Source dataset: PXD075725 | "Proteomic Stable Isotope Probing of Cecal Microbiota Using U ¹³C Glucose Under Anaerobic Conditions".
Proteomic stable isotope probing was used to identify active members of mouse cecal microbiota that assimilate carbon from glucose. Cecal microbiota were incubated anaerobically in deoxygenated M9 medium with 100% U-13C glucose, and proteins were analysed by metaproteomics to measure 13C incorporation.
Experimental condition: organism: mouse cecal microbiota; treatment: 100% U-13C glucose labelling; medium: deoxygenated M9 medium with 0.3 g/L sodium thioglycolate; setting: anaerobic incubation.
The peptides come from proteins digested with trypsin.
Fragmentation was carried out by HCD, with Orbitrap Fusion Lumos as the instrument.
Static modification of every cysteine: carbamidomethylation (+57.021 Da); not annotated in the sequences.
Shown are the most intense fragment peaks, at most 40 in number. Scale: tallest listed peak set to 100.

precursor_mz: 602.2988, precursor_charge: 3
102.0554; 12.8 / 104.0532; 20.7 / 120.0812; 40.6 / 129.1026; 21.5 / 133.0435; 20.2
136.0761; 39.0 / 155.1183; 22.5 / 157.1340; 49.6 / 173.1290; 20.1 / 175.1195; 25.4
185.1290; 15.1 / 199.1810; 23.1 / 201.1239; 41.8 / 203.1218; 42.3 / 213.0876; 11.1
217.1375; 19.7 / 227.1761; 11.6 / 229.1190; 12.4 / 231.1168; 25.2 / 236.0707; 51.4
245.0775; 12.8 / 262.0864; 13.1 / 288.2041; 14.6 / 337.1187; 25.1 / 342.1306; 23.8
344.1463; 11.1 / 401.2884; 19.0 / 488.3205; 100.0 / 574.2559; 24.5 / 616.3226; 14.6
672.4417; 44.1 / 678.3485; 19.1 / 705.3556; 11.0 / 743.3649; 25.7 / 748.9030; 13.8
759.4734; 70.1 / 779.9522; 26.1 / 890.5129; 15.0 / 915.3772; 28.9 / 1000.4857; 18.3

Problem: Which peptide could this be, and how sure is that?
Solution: {"VMVDEPDEMSAISILR": "very strong, 99%"}

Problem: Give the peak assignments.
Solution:
ion	m/z
immonium E	102.06
immonium M	104.05
internal AI-CO	157.13
internal IS-CO	173.13
y1	175.12
internal AI	185.13
internal IL-CO	199.18
internal IS	201.12
a2	203.12
internal PD	213.09
internal IL	227.18
b2	231.12
internal DE	245.08
y2	288.20
internal DEP	342.13
internal VDE	344.15
y3	401.29
y4	488.32
b5	574.26
y11²⁺	616.32
y6	672.44
y7	759.47
y8	890.51
b8	915.38

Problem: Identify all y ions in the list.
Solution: y1, y2, y3, y4, y6, y7, y8 and y11.

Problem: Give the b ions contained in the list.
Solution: b2, b5 and b8.

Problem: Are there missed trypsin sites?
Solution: No.